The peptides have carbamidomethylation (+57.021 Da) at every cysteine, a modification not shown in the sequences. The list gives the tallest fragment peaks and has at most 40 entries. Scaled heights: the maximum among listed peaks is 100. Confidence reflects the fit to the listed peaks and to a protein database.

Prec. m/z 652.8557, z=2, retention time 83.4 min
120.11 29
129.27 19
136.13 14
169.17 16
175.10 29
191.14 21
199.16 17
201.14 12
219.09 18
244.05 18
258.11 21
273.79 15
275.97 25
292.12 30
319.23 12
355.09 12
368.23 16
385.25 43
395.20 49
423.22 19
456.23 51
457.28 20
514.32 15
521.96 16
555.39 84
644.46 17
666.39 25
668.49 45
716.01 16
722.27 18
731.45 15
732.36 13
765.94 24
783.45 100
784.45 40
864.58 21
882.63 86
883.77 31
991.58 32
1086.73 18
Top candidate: MSGFVDLVAPLR (high)
PTMs: none; Matched intensity: 69%; Cleavages seen: 9 of 11; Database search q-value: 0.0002; Precursor neutral mass: 1303.697 Da
What each peak is: y1 175.10, y3 385.25, y4 456.23, y5 555.39, y6 668.49, y7 783.45, y8 882.63, y10 1086.73, b2 219.09, b3 275.97, b4 423.22, y3-NH3 368.23, y8-H2O 864.58, b2-H2O 201.14, b3-H2O 258.11, a2 191.14, a4 395.20, imm F 120.11, y4 iso1 457.28, y7 iso1 784.45, y8 iso1 883.77

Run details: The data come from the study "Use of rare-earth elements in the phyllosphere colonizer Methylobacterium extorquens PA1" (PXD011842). The biological material was derived from Methylorubrum extorquens PA1. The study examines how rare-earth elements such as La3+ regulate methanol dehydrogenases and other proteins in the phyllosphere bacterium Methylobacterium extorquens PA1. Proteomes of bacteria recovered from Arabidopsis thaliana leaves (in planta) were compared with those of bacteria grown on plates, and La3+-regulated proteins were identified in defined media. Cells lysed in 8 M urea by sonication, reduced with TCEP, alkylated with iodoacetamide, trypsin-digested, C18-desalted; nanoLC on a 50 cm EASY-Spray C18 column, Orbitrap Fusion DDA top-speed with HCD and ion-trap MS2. Conditions of this sample: strain: PA1; material: bacterial cells. Digest: trypsin. Note that the data were acquired on Orbitrap Fusion with HCD fragmentation. Fragment tolerance: 0.5 m/z.